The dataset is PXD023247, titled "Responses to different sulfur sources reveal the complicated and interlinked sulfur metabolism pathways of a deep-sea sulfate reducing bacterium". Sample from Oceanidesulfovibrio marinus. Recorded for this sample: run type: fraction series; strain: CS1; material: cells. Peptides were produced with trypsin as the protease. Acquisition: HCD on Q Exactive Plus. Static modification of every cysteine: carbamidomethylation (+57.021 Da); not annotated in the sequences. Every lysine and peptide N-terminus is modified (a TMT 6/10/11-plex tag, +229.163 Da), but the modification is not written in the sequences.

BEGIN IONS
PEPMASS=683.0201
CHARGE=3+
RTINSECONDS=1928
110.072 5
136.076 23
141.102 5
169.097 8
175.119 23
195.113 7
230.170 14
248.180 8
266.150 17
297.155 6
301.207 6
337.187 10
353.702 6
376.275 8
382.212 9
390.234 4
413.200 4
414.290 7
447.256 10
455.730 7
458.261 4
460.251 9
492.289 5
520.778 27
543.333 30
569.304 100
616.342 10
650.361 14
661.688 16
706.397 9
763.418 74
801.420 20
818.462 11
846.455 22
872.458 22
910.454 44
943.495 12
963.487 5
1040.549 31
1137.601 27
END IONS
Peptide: ALEYGM(+15.99)PPAAGQGVGIDR
Confidence: 99%
Modified residues: oxidation on M6; Elemental formula: C86[13C]4H144N23[15N]O28S; Monoisotopic mass: 2046.0407 Da; Explained intensity: 85%; Bonds covered: 13 of 17; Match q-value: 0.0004; Source protein: Lysine--tRNA ligase (lysS, A0ABX6NL36); Taxon: Oceanidesulfovibrio marinus; Precursor neutral mass: 2046.038 Da; Residues the ladder does not order: G11-Q12, G13-V14, G15-D17
Peak labels:
136.076,immonium Y
141.102,int. PA-CO
169.097,int. PA
175.119,y1
195.113,int. PP
230.170,whole tag
266.150,int. PPA
297.155,int. PAAG
301.207,b1
337.187,int. PPAA
414.290,b2
460.251,y4
520.778,y11^2
543.333,b3
569.304,y12^2
616.342,y6
661.688,precursor-CH4SO^3
706.397,b4
763.418,b5
801.420,y8
846.455,b6-CH4SO
872.458,y9
910.454,b6
943.495,y10
1040.549,y11
1137.601,y12